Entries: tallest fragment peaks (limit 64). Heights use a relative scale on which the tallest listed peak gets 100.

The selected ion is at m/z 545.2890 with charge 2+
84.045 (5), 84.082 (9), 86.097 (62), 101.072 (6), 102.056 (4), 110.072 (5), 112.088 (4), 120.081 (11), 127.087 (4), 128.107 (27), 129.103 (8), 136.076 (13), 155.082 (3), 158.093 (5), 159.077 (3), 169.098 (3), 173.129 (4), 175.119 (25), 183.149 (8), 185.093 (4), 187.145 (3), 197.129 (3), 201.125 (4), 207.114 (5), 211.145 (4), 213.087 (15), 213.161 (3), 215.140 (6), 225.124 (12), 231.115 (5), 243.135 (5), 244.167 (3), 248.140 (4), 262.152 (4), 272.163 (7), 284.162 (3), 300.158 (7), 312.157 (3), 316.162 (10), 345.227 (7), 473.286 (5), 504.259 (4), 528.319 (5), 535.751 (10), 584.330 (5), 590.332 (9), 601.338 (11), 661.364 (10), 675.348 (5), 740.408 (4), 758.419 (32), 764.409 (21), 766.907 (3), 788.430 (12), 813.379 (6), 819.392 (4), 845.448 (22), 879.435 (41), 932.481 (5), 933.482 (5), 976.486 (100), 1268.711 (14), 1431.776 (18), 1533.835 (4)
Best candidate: LPDYQQAVR
Est. probability: 0.99
Modified residues: none | Explained intensity: 49% | Backbone bonds with an ion: 7 of 8 | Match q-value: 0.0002
Ion assignments: y1 at 175.12, y3 at 345.23, y4 at 473.29, y5 at 601.34, y6 at 764.41, y7 at 879.44, y8 at 976.49, b2 at 211.15, y1-NH3 at 158.09, a2 at 183.15, int PD-CO at 185.09, int PD at 213.09, imm(Q-NH3) at 84.05, imm(L/I) at 86.10, imm(Q) at 101.07, imm(R-NH3) at 112.09, imm(Y) at 136.08

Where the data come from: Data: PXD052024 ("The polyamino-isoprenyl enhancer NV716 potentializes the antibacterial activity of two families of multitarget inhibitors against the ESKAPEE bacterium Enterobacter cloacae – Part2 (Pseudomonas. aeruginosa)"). Derived from Pseudomonas aeruginosa BWHPSA046. Lysate (1 mg/mL) incubated with CyC32yne 200 µM or DMSO overnight; click reaction with desthiobiotin-PEG3-azide; acetone precipitation; streptavidin enrichment; in-gel trypsin digestion; nanoLC-MS/MS on Q Exactive Plus (HCD). Recorded for this sample: strain: PAO1; material: total cell lysate; extract: streptavidin enrichment of desthiobiotin-clicked proteins. Peptides were produced with trypsin as the protease. For these measurements the instrument was Q Exactive Plus. Multiply charged fragments may be listed at their singly charged m/z, since the data were charge-deconvoluted.